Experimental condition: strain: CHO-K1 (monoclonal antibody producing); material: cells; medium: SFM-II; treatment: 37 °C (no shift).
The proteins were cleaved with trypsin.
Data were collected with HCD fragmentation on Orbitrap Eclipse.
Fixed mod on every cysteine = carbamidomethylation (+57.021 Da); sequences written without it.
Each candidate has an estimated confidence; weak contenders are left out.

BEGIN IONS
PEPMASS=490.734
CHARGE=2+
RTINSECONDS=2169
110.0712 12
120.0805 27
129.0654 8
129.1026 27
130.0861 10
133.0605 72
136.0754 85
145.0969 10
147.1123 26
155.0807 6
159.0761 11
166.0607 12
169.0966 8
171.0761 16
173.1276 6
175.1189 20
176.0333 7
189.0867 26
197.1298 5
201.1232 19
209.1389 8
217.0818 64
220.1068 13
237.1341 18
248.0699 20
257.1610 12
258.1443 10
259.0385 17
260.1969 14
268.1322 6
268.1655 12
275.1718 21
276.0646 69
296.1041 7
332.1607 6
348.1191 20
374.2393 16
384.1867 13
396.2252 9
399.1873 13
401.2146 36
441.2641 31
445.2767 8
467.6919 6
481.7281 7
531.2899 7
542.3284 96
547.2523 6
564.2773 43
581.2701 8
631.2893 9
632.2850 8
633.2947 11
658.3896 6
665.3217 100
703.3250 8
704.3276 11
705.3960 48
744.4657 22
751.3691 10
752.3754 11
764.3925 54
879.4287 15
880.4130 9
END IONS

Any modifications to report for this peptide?
No, there is none to report.

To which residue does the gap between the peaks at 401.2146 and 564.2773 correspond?
The step is 163.0627; tyrosine (Y) has residue mass 163.0633 and matches it.

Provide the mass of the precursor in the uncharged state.
The neutral mass is 979.453 Da, from (m/z − 1.00728) × 2.

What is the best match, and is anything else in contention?
- TDVTYPER (confidence 0.99)

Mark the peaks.
665.3217 = y5+, 136.0754 = imm Y, 217.0818 = b2+, 764.3925 = y6+, 564.2773 = y4+, 401.2146 = y3+, 189.0867 = a2+, 175.1189 = y1+, 399.1873 = b4-H2O+, 384.1867 = y3-NH3+, 481.7281 = p-H2O++, 547.2523 = y4-NH3+
Likely co-fragmented peptide: DCYPAVQK [z=2] - 147.1123 = y1+, 275.1718 = y2+, 276.0646 = b2+, 374.2393 = y3+, 445.2767 = y4+, 542.3284 = y5+, 705.3960 = y6+